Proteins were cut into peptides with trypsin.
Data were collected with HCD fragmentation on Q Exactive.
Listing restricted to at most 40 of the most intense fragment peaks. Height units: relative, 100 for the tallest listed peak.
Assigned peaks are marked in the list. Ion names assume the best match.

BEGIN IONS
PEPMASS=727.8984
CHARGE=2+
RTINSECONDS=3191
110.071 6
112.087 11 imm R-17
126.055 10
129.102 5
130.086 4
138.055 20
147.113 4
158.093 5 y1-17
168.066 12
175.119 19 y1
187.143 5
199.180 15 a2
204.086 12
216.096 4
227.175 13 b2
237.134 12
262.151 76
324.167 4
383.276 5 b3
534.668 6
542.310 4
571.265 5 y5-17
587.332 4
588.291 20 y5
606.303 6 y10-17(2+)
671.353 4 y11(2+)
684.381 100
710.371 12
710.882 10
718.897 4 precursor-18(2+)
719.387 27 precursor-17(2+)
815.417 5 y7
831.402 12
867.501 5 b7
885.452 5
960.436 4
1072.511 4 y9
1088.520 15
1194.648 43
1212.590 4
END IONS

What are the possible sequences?
LLRQENLPANMR
Confidence in the match: near certain, 99%

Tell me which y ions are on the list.
y1, y5, y7, y9 and y11.

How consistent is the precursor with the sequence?
A theoretical m/z of 727.8985 puts the error at -0.1 ppm.

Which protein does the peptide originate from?
rRNA-processing protein EFG1 (NEMVEDRAFT_v1g248502, A7T1E9), residues 38 to 49.

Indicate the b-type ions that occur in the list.
b2, b3 and b7.